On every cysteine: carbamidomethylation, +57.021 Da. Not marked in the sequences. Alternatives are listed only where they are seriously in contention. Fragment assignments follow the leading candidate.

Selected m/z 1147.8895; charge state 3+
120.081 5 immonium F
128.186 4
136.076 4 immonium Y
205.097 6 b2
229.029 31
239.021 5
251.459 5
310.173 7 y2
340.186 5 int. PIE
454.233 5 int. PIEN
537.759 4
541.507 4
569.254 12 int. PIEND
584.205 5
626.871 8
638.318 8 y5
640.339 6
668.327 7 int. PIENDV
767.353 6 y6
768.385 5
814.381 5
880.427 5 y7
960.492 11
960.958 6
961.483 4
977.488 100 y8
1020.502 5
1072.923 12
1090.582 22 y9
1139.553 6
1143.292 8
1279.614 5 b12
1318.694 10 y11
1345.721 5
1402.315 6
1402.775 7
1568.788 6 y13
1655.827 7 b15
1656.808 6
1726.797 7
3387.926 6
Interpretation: GFDPSSPVLHELTFQAM[Oxidation]SYDLLPIENDVYK
P(correct): 0.90
Other candidates: none in contention
PTMs: oxidation on M17; Elemental formula: C157H233N35O50S; Precursor mass error: -0.6 ppm; Source protein: Syntaxin-binding protein 1 (STXBP1, P61764); Position in protein: 236-265; Stretches of unproven order: G1-F2, D3-L12, T13-Q15, A16-M17, S18-Y19, D20-L21, N26-V28, Y29-K30

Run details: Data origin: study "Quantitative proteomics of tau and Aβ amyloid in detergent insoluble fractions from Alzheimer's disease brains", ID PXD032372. Sampled organism(s): Homo sapiens. Recorded for this sample: material: frontal cortex; clinical group: Alzheimer's disease. The protein sample was treated with trypsin for digestion. Spectra from Orbitrap Eclipse, fragmentation method HCD.